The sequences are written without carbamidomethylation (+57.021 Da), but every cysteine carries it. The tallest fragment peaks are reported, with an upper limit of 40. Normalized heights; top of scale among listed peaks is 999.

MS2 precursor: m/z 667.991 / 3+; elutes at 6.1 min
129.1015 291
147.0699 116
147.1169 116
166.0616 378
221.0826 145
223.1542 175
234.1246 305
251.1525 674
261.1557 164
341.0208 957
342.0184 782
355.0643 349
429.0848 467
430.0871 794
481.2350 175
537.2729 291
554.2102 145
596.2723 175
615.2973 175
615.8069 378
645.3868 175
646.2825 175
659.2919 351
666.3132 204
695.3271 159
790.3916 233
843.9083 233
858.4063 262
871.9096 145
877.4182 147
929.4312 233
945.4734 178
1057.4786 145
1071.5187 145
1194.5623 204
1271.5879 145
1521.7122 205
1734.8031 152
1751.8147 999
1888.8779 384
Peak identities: 261.1557 -> y2 +NK | 481.2350 -> y4 +GY | 596.2723 -> y5 +D | 695.3271 -> y6 +V | 858.4063 -> y7 +Y | 929.4312 -> y8 +A | 1057.4786 -> y9 +Q | 1194.5623 -> y10 +H | 666.3132 -> y11^2 +H | 1751.8147 -> y14 +YEK | 1888.8779 -> y15 +H | 251.1525 -> b2 +IH | 945.4734 -> b7 | 537.2729 -> b8^2 +Q | 1521.7122 -> b12 | 129.1015 -> y1-H2O | 1734.8031 -> y14-NH3 | 790.3916 -> b6-H2O | 223.1542 -> a2
Top candidate: IHYEKHHQAYVDGYNK - confident
Chemical formula: C91H128N26O26
Calculated monoisotopic mass: 2000.9493 Da
Explained intensity: 44%
Backbone bonds with an ion: 11 of 15
Stretches of unproven order: Y3-K5, G13-Y14, N15-K16

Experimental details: Schwanniomyces etchellsii was grown in freshwater-based (YPD) or seawater-based (SW-YPD) medium and sampled at different growth stages. Proteomes were compared to find molecular features behind its halotolerance. Recorded for this sample: organism: Schwanniomyces etchellsii; strain: CECT 11406; material: yeast cells. Digestion: trypsin. The mass spectrometer was TripleTOF 6600+.